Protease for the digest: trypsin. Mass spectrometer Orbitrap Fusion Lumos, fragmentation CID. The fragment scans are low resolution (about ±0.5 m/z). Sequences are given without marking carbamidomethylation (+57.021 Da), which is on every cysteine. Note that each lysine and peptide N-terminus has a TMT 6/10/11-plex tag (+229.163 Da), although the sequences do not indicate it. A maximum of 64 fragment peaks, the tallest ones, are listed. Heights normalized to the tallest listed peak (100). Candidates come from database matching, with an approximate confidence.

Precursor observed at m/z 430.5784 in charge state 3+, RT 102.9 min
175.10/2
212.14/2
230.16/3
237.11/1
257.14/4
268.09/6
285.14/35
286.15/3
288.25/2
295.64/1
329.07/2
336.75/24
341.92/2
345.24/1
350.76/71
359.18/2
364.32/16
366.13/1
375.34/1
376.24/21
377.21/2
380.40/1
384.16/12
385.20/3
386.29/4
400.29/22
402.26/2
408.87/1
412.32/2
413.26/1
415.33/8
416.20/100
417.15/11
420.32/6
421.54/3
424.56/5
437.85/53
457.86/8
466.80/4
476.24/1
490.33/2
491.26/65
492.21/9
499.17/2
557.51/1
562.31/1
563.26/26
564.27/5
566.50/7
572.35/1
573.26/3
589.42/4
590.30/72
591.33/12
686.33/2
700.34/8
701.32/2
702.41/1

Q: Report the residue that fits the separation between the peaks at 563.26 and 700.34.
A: The gap comes to 137.08. The residue that fits is histidine (H), residue mass 137.06.

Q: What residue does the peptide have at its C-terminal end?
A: Lysine, i.e. K.

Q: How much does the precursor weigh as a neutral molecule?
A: Neutral mass = 3 × (m/z − 1.00728) = 1288.713 Da.

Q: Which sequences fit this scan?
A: ADFHVDK - 99%

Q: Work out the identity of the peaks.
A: b4^2 at 350.76; y4^2 at 364.32; y1 at 376.24; y1 iso1 at 377.21; b5^2 at 400.29; b2 at 416.20; b2 iso1 at 417.15; y5^2 at 437.85; b6^2 at 457.86; y2 at 491.26; y2 iso1 at 492.21; b3 at 563.26; b3 iso1 at 564.27; y3 at 590.30; y3 iso1 at 591.33; b4 at 700.34; b4 iso1 at 701.32

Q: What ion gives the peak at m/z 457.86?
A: That's b6^2 at m/z 457.86, in other words the first 6 residues (ADFHVD), charge 2+.